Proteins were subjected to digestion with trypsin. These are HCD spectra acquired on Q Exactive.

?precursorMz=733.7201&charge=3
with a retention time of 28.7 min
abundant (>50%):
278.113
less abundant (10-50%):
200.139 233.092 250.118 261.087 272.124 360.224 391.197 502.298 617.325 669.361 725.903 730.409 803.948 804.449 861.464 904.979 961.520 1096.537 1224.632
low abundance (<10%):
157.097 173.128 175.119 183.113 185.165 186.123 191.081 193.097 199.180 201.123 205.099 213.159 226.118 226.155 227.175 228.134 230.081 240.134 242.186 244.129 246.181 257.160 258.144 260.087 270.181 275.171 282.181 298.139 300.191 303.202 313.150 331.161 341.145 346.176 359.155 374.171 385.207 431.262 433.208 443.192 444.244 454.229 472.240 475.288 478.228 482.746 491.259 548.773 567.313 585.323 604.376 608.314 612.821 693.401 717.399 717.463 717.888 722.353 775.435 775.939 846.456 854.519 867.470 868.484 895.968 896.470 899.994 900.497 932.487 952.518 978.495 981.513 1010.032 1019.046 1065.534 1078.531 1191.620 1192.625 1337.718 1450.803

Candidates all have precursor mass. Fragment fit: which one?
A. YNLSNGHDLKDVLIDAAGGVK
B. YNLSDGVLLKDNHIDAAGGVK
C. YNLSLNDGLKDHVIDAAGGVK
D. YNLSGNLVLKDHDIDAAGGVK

Chosen: B (YNLSDGVLLKDNHIDAAGGVK). Matched b and y ions stand at 15 for A, 26 for B, 13 for C and 14 for D.

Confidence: near certain
What each peak is: 278.11 [b2], 904.98 [y18++], 261.09 [b2-NH3], 502.30 [y6], 961.52 [y19++], 617.33 [y7], 1096.54 [y11], 1224.63 [y12], 250.12 [a2], 804.45 [y16++ 13C], 730.41 [y8], 272.12 [internal DGV], 725.90 [y14++], 803.95 [y16++], 669.36 [y13++], 391.20 [b3], 360.22 [y4], 861.46 [y17++], 200.14 [internal NL-CO], 359.16 [internal SDGV], 431.26 [y5], 1337.72 [y13], 612.82 [y12++], 213.16 [internal VL], 260.09 [internal SDG], 185.17 [internal VL-CO], 896.47 [y18-NH3++], 981.51 [y10], 867.47 [y9], 270.18 [internal GVL], 228.13 [internal NL], 201.12 [internal LS], 1450.80 [y14], 246.18 [y2], 303.20 [y3], 1078.53 [y11-H2O], 385.21 [internal DGVL], 244.13 [internal KD], 374.17 [b3-NH3], 242.19 [internal LK], 491.26 [y10++], 775.94 [y15++ 13C], 199.18 [internal LL-CO], 478.23 [b4], 548.77 [y11++], 482.75 [y10-NH3++], 157.10 [internal GV], 1010.03 [y20-NH3++], 173.13 [internal LS-CO], 775.44 [y15++], 895.97 [y18-H2O++], 227.18 [internal LL], 183.11 [internal LS-H2O], 952.52 [y19-H2O++]